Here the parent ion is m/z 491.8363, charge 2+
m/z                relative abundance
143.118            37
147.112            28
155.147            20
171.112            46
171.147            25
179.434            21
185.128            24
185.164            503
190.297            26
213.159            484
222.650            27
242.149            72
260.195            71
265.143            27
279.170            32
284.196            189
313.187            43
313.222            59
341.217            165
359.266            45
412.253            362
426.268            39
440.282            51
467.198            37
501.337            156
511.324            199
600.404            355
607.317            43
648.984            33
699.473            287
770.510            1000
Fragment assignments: 143.118 is internal AV-CO | 147.112 is y1 | 171.112 is internal AV | 185.128 is internal LA | 185.164 is a2 | 213.159 is b2 | 242.149 is internal VAA | 260.195 is y2 | 284.196 is b3 | 341.217 is internal AVVA | 359.266 is y3 | 501.337 is y5 | 600.404 is y6 | 699.473 is y7 | 770.510 is y8
Candidate: VLAVVAAVLK [99%]
Formula: C47H87N11O11; Error: -0.6 ppm; Bonds covered: 7 of 9; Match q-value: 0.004; Protein's organism: Homo sapiens; Observed mass: 981.658 Da

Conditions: Organism of origin: Homo sapiens. Sample details: strain: LS174T; material: colon epithelial cell line. Proteolytic enzyme: trypsin. Measurements were performed with Q Exactive as the instrument. Processing: isotope clusters collapsed and converted to charge 1; other peaks left as measured.